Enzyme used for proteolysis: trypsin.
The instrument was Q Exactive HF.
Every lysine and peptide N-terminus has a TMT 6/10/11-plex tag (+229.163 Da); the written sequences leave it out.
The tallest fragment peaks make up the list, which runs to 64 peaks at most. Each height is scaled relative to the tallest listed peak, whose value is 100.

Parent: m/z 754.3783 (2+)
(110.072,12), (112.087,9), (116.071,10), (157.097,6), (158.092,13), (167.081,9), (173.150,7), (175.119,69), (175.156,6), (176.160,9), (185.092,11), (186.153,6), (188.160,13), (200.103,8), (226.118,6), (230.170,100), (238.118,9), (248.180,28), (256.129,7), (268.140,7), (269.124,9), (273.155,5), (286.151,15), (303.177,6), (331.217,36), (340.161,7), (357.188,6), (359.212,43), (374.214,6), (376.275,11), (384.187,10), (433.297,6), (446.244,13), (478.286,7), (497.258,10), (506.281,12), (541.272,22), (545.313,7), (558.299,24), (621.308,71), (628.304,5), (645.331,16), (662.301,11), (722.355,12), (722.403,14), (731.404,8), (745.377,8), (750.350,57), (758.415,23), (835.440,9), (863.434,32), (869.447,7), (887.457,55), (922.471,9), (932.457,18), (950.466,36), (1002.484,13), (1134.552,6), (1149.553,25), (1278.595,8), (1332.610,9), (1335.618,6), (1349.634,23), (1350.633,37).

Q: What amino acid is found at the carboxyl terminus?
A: It is arginine (R).

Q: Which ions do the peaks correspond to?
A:
m/z 175.119: y1 +R
m/z 303.177: y2 +Q
m/z 374.214: y3 +A
m/z 558.299: y5 +PS
m/z 645.331: y6 +S
m/z 758.415: y7 +L
m/z 887.457: y8 +E
m/z 1002.484: y9 +D
m/z 1149.553: y10 +F
m/z 359.212: b1 +E
m/z 506.281: b2 +F
m/z 621.308: b3 +D
m/z 750.350: b4 +E
m/z 863.434: b5 +L
m/z 950.466: b6 +S
m/z 1134.552: b8 +PS
m/z 158.092: y1-17
m/z 286.151: y2-17
m/z 357.188: y3-17
m/z 541.272: y5-17
m/z 628.304: y6-17
m/z 869.447: y8-18
m/z 932.457: b6-18
m/z 331.217: a1
m/z 478.286: a2
m/z 722.355: a4
m/z 835.440: a5
m/z 922.471: a6
m/z 745.377: precursor-18(2+)
m/z 157.097: int. SP-28
m/z 167.081: int. SP-18
m/z 185.092: int. SP
m/z 200.103: int. AQ
m/z 238.118: int. PSA-18
m/z 256.129: int. PSA
m/z 384.187: int. PSAQ
m/z 112.087: Imm-R-17
m/z 230.170: whole tag

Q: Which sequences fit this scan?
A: EFDELSPSAQR
Estimated probability: 99%

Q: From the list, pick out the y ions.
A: y1, y2, y3, y5, y6, y7, y8, y9 and y10.

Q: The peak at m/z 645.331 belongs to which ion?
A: The peak at m/z 645.331 is the ion y6, which here means the last 6 residues (SPSAQR), charge 1+.

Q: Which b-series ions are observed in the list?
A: b1, b2, b3, b4, b5, b6 and b8.

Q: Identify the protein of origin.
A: Calcium-transporting ATPase (ATP2A2, Q257U4), residues 656 to 666.